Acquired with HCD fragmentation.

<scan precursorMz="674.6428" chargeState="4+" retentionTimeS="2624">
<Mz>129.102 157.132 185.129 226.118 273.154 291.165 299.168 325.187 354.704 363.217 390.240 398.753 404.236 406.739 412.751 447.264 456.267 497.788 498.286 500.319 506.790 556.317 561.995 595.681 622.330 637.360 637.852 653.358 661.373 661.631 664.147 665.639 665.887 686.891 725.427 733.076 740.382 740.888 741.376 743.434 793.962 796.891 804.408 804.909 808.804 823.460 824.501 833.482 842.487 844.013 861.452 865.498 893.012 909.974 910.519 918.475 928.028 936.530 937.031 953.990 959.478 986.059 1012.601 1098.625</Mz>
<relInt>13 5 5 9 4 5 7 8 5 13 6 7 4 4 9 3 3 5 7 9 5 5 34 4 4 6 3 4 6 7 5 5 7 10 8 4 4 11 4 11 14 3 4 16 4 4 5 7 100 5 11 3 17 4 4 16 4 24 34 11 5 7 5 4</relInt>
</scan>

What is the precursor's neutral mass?
Multiplying (m/z − 1.00728) by 4 gives a neutral mass of 2694.542 Da.

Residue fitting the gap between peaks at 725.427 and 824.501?
It works out to 99.074, which fits valine (V) (residue mass 99.068).

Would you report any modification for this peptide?
Yes. Mods: carbamylation on the N-terminus.

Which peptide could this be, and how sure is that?
(carb)-TKKVPQVSTPTLVEVSRNLGKVGSK (near certain)

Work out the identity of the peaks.
y16^2+ at 842.49 | y16^3+ at 562.00 | y18^2+ iso1 at 937.03 | y18^2+ at 936.53 | y17^2+ at 893.01 | y15^2+ at 793.96 | b6^2+ at 363.22 | y1-H2O at 129.10 | y14^2+ at 743.43 | y13^2+ at 686.89 | internal-PQ at 226.12 | b7^2+ at 412.75 | b4 at 500.32 | internal-VPQ at 325.19 | b6 at 725.43 | y16-H2O^2+ at 833.48 | y19^2+ at 986.06 | b9-H2O^2+ iso1 at 498.29 | y12^2+ at 637.36 | b9-H2O^2+ at 497.79 | b6-NH3^2+ at 354.70 | y3 at 291.17 | b7 at 824.50 | b9^2+ at 506.79 | y21^2+ at 1098.63 | b2 at 273.15 | y17^3+ at 595.68 | b8^2+ at 456.27 | b8-H2O^2+ at 447.26

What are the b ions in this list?
b2, b4, b6, b7, b8 and b9.

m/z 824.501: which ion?
m/z 824.501, ion b7, the first 7 residues (TKKVPQV), charge 1+.

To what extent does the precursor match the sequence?
Expected m/z 674.6421; deviation +1.1 ppm.

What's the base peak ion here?
That's y16^2+ at m/z 842.487, in other words the last 16 residues (PTLVEVSRNLGKVGSK), charge 2+.